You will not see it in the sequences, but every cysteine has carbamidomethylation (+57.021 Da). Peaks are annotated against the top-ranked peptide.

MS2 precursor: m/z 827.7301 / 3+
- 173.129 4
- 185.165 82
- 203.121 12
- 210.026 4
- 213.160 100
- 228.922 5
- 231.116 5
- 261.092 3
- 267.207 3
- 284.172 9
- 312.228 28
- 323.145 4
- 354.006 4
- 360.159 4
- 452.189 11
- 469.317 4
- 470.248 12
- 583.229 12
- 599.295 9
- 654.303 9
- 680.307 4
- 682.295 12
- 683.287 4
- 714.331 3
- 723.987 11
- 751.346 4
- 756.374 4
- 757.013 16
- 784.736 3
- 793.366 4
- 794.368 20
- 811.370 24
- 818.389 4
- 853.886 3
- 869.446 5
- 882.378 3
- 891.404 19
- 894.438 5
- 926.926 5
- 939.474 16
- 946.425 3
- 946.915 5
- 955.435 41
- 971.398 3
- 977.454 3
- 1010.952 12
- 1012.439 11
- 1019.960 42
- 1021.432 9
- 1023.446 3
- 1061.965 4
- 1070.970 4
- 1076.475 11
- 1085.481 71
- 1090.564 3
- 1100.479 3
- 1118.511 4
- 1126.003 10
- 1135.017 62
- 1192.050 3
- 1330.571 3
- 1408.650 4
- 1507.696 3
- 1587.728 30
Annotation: 284.172 (y2), 470.248 (y3), 599.295 (y4), 714.331 (y5), 811.370 (y6), 939.474 (y7), 1587.728 (y12), 794.368 (y12 2+), 891.404 (y14 2+), 926.926 (y15 2+), 955.435 (y16 2+), 1019.960 (y17 2+), 1085.481 (y18 2+), 723.987 (y18 3+), 1135.017 (y19 2+), 757.013 (y19 3+), 213.160 (b2), 312.228 (b3), 793.366 (y6-H2O), 853.886 (y13-H2O 2+), 946.425 (y16-H2O 2+), 946.915 (y16-NH3 2+), 1010.952 (y17-H2O 2+), 1076.475 (y18-H2O 2+), 1126.003 (y19-H2O 2+), 185.165 (a2), 203.121 (int VM-CO), 231.116 (int VM), 261.092 (int ME), 323.145 (int GAGH), 360.159 (int VME)
Rank 1: VLVMEGAGHPCYLDKPDEWHK 99%
PTMs: only the fixed ones
Chemical formula: C111H165N29O32S2
Calculated mass: 2480.1617 Da
Error: +2.7 ppm
Intensity explained: 80%
Bond coverage: 13 of 20
Protein's organism: Mus musculus

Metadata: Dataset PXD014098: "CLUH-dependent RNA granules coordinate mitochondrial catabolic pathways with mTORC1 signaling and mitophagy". Sample organism: Mus musculus. Sample conditions: material: primary hepatocytes; genotype: liver-specific Cluh knockout. Peptides were produced with trypsin as the protease. Tandem mass spectra were obtained on Q Exactive by means of HCD fragmentation.